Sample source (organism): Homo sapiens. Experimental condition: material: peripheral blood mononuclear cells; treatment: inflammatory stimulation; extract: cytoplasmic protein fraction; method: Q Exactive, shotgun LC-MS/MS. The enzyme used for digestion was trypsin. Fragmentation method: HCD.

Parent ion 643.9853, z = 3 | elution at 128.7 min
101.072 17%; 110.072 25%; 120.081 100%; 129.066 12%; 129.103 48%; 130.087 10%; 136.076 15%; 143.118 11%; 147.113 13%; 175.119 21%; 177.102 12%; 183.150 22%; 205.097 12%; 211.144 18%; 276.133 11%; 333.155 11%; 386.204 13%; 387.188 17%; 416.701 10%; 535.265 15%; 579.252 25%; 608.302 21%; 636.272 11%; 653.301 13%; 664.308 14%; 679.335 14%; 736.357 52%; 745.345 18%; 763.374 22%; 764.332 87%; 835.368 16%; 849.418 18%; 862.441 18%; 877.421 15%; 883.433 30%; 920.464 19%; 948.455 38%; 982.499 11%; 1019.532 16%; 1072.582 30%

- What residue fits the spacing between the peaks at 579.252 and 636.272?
  Peak-to-peak difference 57.020; matches glycine (G), residue mass 57.021.

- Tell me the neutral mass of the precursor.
  It is 1928.934 Da, since (m/z − 1.00728) × 3 gives that value.

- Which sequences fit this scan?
  * GSRYDGQIAVFGAGFQEK, 99%

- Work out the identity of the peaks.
  101.072 is Q immonium, 120.081 is F immonium, 129.066 is GA internal, 129.103 is y1-H2O, 130.087 is y1-NH3, 136.076 is Y immonium, 147.113 is y1, 177.102 is FG-CO internal, 205.097 is FG internal, 276.133 is FQ internal, 333.155 is GFQ internal, 386.204 is y3-H2O, 387.188 is y3-NH3, 579.252 is b5, 608.302 is y5, 636.272 is b6, 679.335 is y6, 736.357 is y7, 764.332 is b7, 849.418 is a8, 877.421 is b8, 883.433 is y8, 920.464 is a9, 948.455 is b9, 982.499 is y9

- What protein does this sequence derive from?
  Ubiquitin-like modifier-activating enzyme 7 (UBA7, P41226), residues 412 to 429.